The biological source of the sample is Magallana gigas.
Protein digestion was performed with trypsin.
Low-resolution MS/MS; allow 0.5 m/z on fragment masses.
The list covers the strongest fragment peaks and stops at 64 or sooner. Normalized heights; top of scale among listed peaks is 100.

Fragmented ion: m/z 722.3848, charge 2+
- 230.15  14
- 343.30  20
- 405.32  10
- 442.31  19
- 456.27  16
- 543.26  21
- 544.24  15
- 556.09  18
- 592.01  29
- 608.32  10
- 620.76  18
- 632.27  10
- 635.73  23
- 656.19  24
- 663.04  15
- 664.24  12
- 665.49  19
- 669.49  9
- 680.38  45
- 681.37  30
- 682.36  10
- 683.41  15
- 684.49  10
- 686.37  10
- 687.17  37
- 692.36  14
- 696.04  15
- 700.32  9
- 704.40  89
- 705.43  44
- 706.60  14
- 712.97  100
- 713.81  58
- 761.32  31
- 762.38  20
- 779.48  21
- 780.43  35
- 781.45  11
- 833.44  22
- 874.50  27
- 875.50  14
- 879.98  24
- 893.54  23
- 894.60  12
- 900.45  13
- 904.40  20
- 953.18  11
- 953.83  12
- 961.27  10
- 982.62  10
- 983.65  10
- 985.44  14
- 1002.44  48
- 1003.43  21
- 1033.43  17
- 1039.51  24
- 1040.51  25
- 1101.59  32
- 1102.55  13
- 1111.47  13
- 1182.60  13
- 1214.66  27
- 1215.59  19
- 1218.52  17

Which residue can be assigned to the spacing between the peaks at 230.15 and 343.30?
Taking the difference yields 113.15, in agreement with leucine or isoleucine (L/I), residue mass 113.08.

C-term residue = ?
K = lysine.

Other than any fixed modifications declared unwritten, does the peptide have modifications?
No, none.

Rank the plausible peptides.
#1 TQLVQLEQVEEK | confident

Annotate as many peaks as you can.
712.97 precursor-H2O 2+; 1002.44 y8; 1101.59 y9; 761.32 y6; 1214.66 y10; 874.50 y7; 1039.51 b9; 1003.43 y8 iso1; 343.30 b3; 1215.59 y10 iso1; 442.31 b4; 683.41 b6; 875.50 y7 iso1; 985.44 y8-NH3; 230.15 b2; 1102.55 y9 iso1; 632.27 y5; 405.32 y3

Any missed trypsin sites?
No.

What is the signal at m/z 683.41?
m/z 683.41: b6, the first 6 residues (TQLVQL), charge 1+.